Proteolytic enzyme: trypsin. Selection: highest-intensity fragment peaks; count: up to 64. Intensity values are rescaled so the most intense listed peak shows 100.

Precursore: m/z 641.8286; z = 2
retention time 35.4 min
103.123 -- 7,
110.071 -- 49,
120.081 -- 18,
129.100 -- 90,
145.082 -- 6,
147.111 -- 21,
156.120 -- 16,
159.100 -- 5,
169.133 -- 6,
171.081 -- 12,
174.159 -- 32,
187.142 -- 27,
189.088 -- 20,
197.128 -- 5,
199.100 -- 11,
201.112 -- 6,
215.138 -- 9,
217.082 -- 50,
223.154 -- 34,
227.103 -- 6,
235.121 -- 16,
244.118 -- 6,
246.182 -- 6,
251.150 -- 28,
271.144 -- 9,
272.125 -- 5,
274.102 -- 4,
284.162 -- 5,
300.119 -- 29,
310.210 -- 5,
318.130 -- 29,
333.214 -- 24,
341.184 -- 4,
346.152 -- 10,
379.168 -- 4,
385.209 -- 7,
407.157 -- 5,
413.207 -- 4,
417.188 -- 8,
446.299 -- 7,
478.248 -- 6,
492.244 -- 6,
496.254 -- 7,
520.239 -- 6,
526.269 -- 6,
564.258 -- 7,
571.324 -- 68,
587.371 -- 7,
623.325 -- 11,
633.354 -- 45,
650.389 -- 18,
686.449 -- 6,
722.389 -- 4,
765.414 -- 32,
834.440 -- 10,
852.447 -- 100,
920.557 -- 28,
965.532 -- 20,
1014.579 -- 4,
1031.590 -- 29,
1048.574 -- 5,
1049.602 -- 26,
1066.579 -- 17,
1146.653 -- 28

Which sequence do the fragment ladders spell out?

Precursor m/z 641.8286, charge 2+, neutral mass 1281.643 Da.

y ions in order from the C-terminus, measured from water plus a proton (19.018):
y1 147.111: +128.093 = K
y2 246.182: +99.071 = V
y3 333.214: +87.032 = S
y4 446.299: +113.085 = L/I
y6 650.389: +204.090 = tentatively F + G, order unknown
y7 765.414: +115.025 = maybe D
y8 852.447: +87.033 = S
y9 965.532: +113.085 = L/I
y10 1066.579: +101.047 = T
Step from the last y ion to MH+: 216.07 = tentatively D + T, or E + S, order unknown

Here is the b series, read from the N-terminus and starting from a proton (1.007):
b2 217.082: +216.075 = tentatively C + L/I, or D + T, or E + S, order unknown
b3 318.130: +101.048 = T

What the steps support is (216.075 Da)TLS(115.025 Da)(204.090 Da)LSVK; they leave the rest open. L stands for leucine or isoleucine, which have the same mass.

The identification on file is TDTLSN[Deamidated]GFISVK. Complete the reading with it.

216.075: TD, 216.075 by calculation
115.025: N[Deamidated], 115.027 by calculation
204.090: GF, 204.090 by calculation
The whole peptide comes to 1281.645 Da, against 1281.643 measured.

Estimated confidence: very high, 99%
Peak assignments:
Imm-F	120.081
y1	147.111
a2	189.088
b2	217.082
y2	246.182
b3-H2O	300.119
b3	318.130
y3	333.214
int. SN[Deamidated]GF	407.157
b4-H2O	413.207
y4	446.299
y6	650.389
y7	765.414
y8-H2O	834.440
y8	852.447
y9	965.532
y10-H2O	1048.574
y10	1066.579